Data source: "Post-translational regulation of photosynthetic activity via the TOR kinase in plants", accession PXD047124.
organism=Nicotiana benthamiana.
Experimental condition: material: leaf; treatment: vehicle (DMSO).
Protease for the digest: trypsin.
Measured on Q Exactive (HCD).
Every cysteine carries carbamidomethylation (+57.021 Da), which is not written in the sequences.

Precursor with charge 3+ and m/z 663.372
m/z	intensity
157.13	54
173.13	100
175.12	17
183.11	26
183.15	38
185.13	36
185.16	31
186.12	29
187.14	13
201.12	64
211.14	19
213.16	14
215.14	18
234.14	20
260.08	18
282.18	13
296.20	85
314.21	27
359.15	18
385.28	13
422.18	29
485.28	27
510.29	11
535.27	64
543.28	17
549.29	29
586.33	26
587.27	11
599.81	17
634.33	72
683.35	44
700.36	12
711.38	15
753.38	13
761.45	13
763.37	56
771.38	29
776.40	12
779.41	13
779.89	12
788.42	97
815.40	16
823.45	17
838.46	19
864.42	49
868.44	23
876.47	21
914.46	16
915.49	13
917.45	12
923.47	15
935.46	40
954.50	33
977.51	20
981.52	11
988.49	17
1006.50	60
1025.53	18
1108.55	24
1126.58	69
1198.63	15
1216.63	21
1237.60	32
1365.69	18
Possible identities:
- VTLVPIKEMTDVLSVESK, 99%
PTMs: none | Formula: C88H154N20O29S | Bonds covered: 11 of 17 | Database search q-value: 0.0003 | Observed mass: 1987.094 Da | Order not shown by the fragments: V1-T2, P5-I6, V12-L13, S14-E16, S17-K18
Fragment matches:
ion	m/z
a2	173.13
b2-H2O	183.11
b2	201.12
y2	234.14
b3-H2O	296.20
b3	314.21
y5	549.29
y12^2	683.35
internal-PIKEMT	700.36
y7	761.45
y14-H2O^2	779.41
y14^2	788.42
y8	876.47
y9	977.51
y10	1108.55
y11	1237.60
y12	1365.69